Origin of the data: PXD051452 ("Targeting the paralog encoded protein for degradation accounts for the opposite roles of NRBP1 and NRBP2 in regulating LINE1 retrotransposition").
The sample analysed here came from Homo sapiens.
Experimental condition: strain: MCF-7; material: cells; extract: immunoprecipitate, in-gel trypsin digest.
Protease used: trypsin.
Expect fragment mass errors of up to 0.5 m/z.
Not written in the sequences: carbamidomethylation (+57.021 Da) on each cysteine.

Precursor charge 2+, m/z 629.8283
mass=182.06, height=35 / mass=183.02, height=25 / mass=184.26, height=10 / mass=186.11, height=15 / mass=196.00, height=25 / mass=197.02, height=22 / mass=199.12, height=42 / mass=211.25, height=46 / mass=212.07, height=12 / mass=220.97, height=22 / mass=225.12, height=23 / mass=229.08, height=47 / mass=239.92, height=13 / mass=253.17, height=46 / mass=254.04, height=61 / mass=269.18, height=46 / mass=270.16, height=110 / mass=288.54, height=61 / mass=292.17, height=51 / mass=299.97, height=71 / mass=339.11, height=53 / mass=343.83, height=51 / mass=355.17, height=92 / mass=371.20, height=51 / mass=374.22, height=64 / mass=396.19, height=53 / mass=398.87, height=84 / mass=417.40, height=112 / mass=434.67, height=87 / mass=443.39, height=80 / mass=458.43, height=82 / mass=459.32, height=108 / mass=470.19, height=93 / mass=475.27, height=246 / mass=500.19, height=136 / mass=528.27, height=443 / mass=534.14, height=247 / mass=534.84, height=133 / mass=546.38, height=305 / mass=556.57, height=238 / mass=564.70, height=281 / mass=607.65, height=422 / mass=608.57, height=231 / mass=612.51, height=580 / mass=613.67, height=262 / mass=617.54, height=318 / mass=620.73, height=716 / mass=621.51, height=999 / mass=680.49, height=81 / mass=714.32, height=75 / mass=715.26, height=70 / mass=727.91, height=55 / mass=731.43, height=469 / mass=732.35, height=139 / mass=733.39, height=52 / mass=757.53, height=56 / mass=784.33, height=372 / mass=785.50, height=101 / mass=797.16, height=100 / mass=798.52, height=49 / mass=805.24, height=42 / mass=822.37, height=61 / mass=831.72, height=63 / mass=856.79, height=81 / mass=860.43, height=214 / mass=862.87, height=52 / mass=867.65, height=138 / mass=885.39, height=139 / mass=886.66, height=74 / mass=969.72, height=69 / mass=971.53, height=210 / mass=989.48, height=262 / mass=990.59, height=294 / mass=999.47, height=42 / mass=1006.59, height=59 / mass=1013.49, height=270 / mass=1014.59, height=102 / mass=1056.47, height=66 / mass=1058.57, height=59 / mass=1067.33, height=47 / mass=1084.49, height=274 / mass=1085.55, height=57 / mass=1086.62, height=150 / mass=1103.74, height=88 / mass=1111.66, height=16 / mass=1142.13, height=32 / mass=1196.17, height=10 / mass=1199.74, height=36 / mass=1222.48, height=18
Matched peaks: 229.08 [y2-NH3]; 253.17 [b2-NH3]; 270.16 [b2]; 371.20 [a3]; 374.22 [y3]; 443.39 [b8²⁺]; 475.27 [y4]; 528.27 [b4]; 546.38 [y5]; 617.54 [y6]; 620.73 [precursor-H2O²⁺]; 714.32 [y7-NH3]; 731.43 [y7]; 732.35 [y7 iso1]; 784.33 [b7]; 785.50 [b7 iso1]; 860.43 [y8]; 885.39 [b8]; 971.53 [y9-H2O]; 989.48 [y9]; 1013.49 [b9]; 1014.59 [b9 iso1]; 1084.49 [b10]; 1085.55 [b10 iso1]
Candidate: LREENAATQAR (99%)
Modifications: none; Molecular formula: C50H87N19O19; Monoisotopic mass: 1257.6426 Da; Explained intensity: 43%; Backbone bonds with an ion: 9 of 10; Protein: Spindle and centriole-associated protein 1 (SPICE1, Q8N0Z3); Taxon: Homo sapiens; Neutral mass: 1257.642 Da; Order not shown by the fragments: L1-R2